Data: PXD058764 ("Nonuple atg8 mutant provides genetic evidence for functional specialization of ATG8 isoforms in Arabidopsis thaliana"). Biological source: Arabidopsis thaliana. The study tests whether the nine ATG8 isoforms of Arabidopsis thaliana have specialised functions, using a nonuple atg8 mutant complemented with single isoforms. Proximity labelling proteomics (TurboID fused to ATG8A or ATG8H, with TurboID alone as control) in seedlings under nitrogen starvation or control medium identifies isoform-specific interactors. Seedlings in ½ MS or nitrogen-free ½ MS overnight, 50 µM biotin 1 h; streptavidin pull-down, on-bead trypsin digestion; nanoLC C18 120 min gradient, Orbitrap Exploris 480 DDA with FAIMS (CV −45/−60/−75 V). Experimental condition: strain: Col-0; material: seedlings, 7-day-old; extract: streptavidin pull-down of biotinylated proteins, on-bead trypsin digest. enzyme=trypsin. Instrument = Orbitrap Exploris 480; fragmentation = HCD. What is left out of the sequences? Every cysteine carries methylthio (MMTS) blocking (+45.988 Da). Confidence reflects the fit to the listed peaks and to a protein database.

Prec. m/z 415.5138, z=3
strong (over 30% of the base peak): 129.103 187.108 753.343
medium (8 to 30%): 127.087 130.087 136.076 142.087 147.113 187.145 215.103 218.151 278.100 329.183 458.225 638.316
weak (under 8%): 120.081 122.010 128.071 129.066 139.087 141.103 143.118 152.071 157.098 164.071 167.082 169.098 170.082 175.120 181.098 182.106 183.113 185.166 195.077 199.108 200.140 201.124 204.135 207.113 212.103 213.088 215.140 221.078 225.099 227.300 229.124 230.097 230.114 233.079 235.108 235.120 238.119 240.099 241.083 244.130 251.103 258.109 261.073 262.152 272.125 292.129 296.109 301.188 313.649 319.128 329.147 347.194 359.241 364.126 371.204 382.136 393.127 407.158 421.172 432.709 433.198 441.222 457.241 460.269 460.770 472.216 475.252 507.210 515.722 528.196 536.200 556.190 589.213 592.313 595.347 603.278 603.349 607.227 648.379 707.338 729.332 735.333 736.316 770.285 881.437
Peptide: DVCKN(deam)YQEAK
Certainty: almost certain, 99%
Alternatives: nothing close
Modified residues: deamidation on N5 | Elemental formula: C51H81N13O19S2 | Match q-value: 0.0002 | Protein: Albumin (ALB, P02769) | Protein positions: 337-346 | Taxon: Bos taurus | Precursor neutral mass: 1243.520 Da
Fragment ions: y1-H2O = 129.10 | y1-NH3 = 130.09 | imm(Y) = 136.08 | y1 = 147.11 | a2 = 187.11 | y2-H2O = 200.14 | y2-NH3 = 201.12 | b2 = 215.10 | y2 = 218.15 | y4-H2O++ = 229.12 | QE-CO internal = 230.11 | QE-H2O internal = 240.10 | KN(deam) internal = 244.13 | QE internal = 258.11 | CK internal = 278.10 | YQ internal = 292.13 | QEA internal = 329.15 | y3-H2O = 329.18 | y3 = 347.19 | CKN(deam) internal = 393.13 | N(deam)YQ internal = 407.16 | YQE internal = 421.17 | y7-NH3++ = 432.71 | y7++ = 441.22 | y4-H2O = 457.24 | y4-NH3 = 458.23 | y4 = 475.25 | y8-NH3++ = 507.21 | y8++ = 515.72 | N(deam)YQE internal = 536.20 | CKN(deam)Y internal = 556.19 | b5-H2O = 589.21 | b5 = 607.23 | y5 = 638.32 | y6-H2O = 735.33 | y6-NH3 = 736.32 | y6 = 753.34 | b6 = 770.29 | y7 = 881.44